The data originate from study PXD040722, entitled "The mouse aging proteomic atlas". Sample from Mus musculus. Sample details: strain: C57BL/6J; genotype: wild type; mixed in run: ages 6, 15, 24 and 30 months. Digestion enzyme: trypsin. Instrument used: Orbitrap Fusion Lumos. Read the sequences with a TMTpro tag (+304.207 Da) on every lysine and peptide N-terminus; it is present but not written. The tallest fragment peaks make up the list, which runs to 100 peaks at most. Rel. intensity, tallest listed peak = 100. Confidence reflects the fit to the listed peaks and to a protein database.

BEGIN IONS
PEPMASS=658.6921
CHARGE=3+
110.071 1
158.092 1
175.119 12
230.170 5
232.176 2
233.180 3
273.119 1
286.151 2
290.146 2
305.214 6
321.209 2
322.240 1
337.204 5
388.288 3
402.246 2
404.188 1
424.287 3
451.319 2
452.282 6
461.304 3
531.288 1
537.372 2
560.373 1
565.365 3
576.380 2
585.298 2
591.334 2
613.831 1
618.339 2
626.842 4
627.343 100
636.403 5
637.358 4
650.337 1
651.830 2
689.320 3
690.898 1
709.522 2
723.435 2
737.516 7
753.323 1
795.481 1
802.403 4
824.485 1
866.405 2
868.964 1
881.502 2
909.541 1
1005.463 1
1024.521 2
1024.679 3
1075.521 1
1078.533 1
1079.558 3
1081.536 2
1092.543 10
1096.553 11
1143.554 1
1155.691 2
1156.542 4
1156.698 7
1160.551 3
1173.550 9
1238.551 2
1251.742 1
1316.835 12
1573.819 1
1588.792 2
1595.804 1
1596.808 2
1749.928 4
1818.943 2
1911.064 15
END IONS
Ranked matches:
* KPAFM[+15.9949]DEEVQR, fairly confident
Modifications: oxidation on M5
Monoisotopic mass: 1973.0537 Da
Precursor mass error: +0.4 ppm
Backbone bonds with an ion: 4 of 10
Fragment ions: 175.119 y1; 402.246 y3; 531.288 y4; 737.516 b1; 158.092 y1-NH3; 286.151 y2-NH3; 1005.463 y8-CH4SO; 1173.550 y10-CH4SO; 709.522 a1; 637.358 parent-CH4SO³⁺; 305.214 whole tag